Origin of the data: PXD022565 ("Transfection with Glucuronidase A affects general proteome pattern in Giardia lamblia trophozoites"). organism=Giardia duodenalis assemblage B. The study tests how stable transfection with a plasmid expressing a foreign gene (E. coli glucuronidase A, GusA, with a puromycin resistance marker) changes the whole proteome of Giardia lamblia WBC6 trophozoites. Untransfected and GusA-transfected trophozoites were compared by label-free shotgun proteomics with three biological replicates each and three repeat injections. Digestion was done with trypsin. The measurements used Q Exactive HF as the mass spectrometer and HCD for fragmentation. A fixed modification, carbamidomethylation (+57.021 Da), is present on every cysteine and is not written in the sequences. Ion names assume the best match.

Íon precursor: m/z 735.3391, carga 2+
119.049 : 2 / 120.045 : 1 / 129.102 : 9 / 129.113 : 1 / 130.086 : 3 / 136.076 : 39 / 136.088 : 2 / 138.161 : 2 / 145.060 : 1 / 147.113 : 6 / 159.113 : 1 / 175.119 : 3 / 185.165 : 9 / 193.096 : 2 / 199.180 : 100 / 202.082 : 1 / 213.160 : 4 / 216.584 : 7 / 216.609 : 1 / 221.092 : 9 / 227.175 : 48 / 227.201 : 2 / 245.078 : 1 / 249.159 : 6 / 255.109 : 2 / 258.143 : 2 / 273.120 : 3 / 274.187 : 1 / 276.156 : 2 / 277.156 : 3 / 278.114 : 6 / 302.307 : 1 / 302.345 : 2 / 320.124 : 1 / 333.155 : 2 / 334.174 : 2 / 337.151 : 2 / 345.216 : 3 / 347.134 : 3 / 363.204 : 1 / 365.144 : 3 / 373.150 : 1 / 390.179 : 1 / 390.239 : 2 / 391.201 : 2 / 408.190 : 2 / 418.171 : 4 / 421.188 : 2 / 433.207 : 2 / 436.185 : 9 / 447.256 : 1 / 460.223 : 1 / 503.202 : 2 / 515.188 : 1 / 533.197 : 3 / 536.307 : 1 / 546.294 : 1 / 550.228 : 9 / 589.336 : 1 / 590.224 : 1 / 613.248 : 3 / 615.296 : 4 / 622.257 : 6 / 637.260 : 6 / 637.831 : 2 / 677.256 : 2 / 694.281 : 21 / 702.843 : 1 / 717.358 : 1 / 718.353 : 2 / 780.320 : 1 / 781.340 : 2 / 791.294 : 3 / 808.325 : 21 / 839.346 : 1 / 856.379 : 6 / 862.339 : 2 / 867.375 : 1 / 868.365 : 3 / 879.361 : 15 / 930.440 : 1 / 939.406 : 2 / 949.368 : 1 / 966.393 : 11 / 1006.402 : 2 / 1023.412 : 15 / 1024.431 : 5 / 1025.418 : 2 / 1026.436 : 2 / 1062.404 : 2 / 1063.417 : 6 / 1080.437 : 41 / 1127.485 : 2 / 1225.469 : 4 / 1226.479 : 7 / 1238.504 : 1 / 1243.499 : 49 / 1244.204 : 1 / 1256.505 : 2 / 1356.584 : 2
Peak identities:
- a2, 199.180
- y12, 1243.499
- b2, 227.175
- y11, 1080.437
- Imm-Y, 136.076
- y6, 694.281
- y7, 808.325
- y10, 1023.412
- y8, 879.361
- y9, 966.393
- y1-H2O, 129.102
- y3, 436.185
- y4, 550.228
- YG internal, 221.092
- y12-NH3, 1226.479
- y5, 637.260
- y1, 147.113
- YGG internal, 278.114
- IY-CO internal, 249.159
- y12^2+, 622.257
- y11-NH3, 1063.417
- y3-H2O, 418.171
- y7-NH3, 791.294
- y4-NH3, 533.197
- YGGS internal, 365.144
- y12-H2O^2+, 613.248
- y1-NH3, 130.086
- IY internal, 277.156
- SAN internal, 273.120
- y8-NH3, 862.339
- YG-CO internal, 193.096
- IYG internal, 334.174
- SAN-H2O internal, 255.109
- y13, 1356.584
- y6-NH3, 677.256
- y2-H2O, 258.143
- y2, 276.156
- b3, 390.239
- y10-H2O^2+, 503.202
- SN internal, 202.082
- b4, 447.256
- GS internal, 145.060
- y9-NH3, 949.368
Best match: IIYGGSANGSNCEK
Confidence in the match: 99%
Molecular formula: C60H96N18O23S; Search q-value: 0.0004; Observed mass: 1468.664 Da; Order not shown by the fragments: none